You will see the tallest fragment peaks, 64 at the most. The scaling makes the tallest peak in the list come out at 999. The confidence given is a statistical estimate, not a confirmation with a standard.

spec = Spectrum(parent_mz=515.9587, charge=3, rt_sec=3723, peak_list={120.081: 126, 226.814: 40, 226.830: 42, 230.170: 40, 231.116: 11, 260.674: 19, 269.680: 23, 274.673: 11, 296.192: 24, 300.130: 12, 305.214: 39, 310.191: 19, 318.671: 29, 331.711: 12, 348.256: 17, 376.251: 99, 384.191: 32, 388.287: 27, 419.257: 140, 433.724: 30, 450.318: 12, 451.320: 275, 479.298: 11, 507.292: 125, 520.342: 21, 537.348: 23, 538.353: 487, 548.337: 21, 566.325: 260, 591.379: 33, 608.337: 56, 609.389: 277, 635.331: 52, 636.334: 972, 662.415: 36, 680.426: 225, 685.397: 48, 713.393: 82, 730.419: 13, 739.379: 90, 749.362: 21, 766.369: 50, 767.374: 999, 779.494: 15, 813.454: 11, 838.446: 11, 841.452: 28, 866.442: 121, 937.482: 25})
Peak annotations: internal MV = 231.116, y2-18^2+ = 260.674, y2^2+ = 269.680, y3-18^2+ = 296.192, cleaved tag = 305.214, y4-18^2+ = 331.711, a1 = 348.256, b1 = 376.251, y1 = 451.320, a2 = 479.298, b2 = 507.292, y2-18 = 520.342, y2 = 538.353, y3-18 = 591.379, a3 = 608.337, y3 = 609.389, b3 = 636.334, y4-18 = 662.415, y4 = 680.426, a4 = 739.379, b4-18 = 749.362, b4 = 767.374, y5 = 779.494, a5 = 838.446, b5 = 866.442, b6 = 937.482
Best match: [TMTpro]-AMEMVAASK[TMTpro], probability 99%
PTMs: a TMTpro tag on the N-terminus and a TMTpro tag on K9 | Chemical formula: C54[13C]14H118N12[15N]4O19S2 | Calculated mass: 1544.8552 Da | Share of listed intensity explained: 78% | Cleavages seen: 8 of 8 | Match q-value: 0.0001 | Neutral mass: 1544.854 Da | Order not shown by the fragments: none

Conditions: Protein cleavage by trypsin. Spectra were acquired on Orbitrap Fusion Lumos.